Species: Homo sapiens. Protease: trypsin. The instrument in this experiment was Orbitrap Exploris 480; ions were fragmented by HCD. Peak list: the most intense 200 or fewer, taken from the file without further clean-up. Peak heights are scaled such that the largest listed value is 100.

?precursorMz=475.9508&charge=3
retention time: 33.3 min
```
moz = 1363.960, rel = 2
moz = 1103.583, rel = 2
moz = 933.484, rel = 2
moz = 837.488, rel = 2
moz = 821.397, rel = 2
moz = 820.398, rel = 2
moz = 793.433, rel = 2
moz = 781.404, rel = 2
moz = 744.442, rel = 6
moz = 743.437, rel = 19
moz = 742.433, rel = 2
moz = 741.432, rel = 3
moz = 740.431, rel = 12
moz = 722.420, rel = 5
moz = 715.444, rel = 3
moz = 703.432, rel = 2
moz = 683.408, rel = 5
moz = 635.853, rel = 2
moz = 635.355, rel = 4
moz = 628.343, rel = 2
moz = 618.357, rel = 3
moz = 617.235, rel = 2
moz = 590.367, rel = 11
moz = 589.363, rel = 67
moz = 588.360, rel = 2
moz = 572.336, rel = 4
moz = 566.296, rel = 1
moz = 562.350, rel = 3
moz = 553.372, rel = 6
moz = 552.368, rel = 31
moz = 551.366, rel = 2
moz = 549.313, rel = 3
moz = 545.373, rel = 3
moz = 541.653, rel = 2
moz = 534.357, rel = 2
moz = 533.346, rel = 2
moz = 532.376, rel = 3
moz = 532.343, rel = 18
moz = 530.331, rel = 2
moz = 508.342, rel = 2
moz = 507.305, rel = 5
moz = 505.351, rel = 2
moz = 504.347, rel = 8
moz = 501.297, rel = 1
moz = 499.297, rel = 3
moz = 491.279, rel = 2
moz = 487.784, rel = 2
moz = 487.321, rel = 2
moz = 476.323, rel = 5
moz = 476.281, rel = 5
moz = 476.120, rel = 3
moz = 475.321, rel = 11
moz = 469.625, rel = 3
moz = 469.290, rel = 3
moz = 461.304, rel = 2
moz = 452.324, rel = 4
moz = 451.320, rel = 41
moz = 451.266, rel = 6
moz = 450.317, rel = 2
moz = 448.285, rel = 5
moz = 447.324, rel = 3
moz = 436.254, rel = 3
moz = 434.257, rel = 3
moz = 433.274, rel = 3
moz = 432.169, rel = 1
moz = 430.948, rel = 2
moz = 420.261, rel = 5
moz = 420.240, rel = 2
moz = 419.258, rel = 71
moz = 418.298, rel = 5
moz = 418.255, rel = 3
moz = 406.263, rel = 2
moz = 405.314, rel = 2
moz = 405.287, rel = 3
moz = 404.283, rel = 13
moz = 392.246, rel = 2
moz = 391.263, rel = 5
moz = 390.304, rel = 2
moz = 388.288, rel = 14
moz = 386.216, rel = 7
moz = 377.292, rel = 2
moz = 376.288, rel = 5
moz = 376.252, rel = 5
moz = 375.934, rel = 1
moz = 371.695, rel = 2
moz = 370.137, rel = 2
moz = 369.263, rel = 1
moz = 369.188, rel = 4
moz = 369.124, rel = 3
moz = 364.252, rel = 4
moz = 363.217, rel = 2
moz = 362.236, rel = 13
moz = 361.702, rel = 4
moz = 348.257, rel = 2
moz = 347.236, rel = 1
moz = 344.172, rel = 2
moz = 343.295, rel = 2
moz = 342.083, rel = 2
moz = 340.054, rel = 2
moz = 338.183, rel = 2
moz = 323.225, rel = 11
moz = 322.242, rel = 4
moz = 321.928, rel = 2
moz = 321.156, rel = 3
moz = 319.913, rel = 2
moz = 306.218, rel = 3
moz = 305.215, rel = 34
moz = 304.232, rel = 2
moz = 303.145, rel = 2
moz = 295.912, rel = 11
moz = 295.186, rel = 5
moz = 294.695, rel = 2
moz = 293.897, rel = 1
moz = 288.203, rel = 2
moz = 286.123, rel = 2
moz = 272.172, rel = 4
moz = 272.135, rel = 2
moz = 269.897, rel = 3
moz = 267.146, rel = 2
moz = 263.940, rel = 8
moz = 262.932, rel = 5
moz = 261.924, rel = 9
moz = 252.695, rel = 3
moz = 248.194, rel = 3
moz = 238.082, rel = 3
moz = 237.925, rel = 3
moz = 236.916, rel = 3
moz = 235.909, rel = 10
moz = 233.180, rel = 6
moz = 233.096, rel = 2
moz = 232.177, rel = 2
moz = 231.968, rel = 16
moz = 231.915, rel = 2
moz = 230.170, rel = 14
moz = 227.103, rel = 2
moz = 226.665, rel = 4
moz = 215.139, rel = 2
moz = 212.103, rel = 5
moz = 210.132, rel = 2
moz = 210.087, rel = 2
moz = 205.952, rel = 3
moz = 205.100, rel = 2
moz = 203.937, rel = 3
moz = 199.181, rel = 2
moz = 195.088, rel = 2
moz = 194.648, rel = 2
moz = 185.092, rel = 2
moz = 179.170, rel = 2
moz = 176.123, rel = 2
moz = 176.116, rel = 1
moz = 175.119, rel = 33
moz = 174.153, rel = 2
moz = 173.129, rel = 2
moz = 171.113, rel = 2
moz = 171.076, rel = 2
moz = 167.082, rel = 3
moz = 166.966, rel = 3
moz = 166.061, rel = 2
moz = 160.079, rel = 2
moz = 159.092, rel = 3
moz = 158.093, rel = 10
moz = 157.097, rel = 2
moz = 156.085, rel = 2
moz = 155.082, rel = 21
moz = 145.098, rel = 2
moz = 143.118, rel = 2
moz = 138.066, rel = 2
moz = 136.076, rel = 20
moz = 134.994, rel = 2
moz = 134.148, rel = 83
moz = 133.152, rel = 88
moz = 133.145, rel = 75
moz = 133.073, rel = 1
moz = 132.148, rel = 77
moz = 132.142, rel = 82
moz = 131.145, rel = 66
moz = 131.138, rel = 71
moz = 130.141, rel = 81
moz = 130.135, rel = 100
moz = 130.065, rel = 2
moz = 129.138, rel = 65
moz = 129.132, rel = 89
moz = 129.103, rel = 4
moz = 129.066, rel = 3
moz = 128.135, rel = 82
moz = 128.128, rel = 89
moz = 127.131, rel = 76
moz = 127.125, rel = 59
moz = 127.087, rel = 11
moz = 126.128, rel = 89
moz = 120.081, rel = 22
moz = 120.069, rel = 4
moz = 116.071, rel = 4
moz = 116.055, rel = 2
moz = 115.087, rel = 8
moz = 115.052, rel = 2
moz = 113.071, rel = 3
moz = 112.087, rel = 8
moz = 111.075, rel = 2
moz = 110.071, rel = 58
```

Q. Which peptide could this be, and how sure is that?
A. [TMTpro]-NLGPGMTK[TMTpro] - 99%

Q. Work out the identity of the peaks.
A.
| m/z | ion |
|---|---|
| 130.135 | tag reporter |
| 128.128 | tag reporter |
| 126.128 | tag reporter |
| 129.132 | tag reporter |
| 133.152 | tag reporter |
| 134.148 | tag reporter |
| 132.142 | tag reporter |
| 128.135 | tag reporter |
| 130.141 | tag reporter |
| 132.148 | tag reporter |
| 127.131 | tag reporter |
| 133.145 | tag reporter |
| 131.138 | tag reporter |
| 419.258 | b1 |
| 589.363 | b3 |
| 131.145 | tag reporter |
| 129.138 | tag reporter |
| 127.125 | tag reporter |
| 451.320 | y1 |
| 305.215 | tag ion |
| 552.368 | y2 |
| 743.437 | b5 |
| 532.343 | b2 |
| 740.431 | y4 |
| 590.367 | b3 M+1 |
| 504.347 | a2 |
| 744.442 | b5 M+1 |
| 553.372 | y2 M+1 |
| 683.408 | y3 |
| 212.103 | int. GPG |
| 391.263 | a1 |
| 722.420 | y4-H2O |
| 420.261 | b1 M+1 |
| 452.324 | y1 M+1 |
| 572.336 | b3-NH3 |
| 715.444 | a5 |
| 741.432 | y4 M+1 |
| 306.218 | tag ion M+1 |
| 534.357 | y2-H2O |
| 533.346 | b2 M+1 |
| 742.433 | y4 M+2 |
| 505.351 | a2 M+1 |
| 286.123 | int. PGM |
| 837.488 | y5 |

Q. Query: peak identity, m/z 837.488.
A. Assignment for m/z 837.488: y5, i.e. the last 5 residues (PGMTK), charge 1+.